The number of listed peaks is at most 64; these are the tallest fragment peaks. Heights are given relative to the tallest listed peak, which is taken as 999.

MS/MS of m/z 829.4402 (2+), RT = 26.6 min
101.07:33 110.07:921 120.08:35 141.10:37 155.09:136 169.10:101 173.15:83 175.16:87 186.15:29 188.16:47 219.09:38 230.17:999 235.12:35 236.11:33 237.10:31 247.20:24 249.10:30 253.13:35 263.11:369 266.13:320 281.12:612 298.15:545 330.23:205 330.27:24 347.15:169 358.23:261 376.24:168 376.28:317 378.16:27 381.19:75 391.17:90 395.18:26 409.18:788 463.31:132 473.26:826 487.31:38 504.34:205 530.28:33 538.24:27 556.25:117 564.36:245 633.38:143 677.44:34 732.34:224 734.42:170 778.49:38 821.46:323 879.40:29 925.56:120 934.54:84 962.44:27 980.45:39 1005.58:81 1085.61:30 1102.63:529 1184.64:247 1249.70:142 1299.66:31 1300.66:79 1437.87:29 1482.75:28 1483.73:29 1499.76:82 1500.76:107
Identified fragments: 376.28 (y_1); 504.34 (y_2); 633.38 (y_3); 734.42 (y_4); 821.46 (y_5); 934.54 (y_6); 1005.58 (y_7); 1102.63 (y_8); 1249.70 (y_9); 281.12 (b_2); 409.18 (b_3); 556.25 (b_4); 487.31 (y_2-NH3); 1085.61 (y_8-NH3); 263.11 (b_2-H2O); 391.17 (b_3-H2O); 538.24 (b_4-H2O); 253.13 (a_2); 381.19 (a_3); 141.10 (internal PA-CO); 169.10 (internal PA); 266.13 (internal HQ); 101.07 (immonium Q); 110.07 (immonium H); 120.08 (immonium F); 230.17 (whole tag)
Possible sequences:
#1 (+42.01)-THQFPALSTEQK(+229.16) (prob. 0.99)
PTMs: acetylation on the N-terminus and a TMT 6/10/11-plex tag on K12
Elemental formula: C71[13C]4H117N18[15N]O23
Theoretical neutral mass: 1656.8674 Da
Precursor mass error: -1.0 ppm
Bonds covered: 10 of 11
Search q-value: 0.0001
Residues the ladder does not order: T1-H2

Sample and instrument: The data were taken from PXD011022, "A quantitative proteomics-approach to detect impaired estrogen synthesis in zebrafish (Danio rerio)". The biological material was derived from Danio rerio. Sample details: material: liver; time: 21 days exposure. Digestion: trypsin. MS/MS acquired on Q Exactive.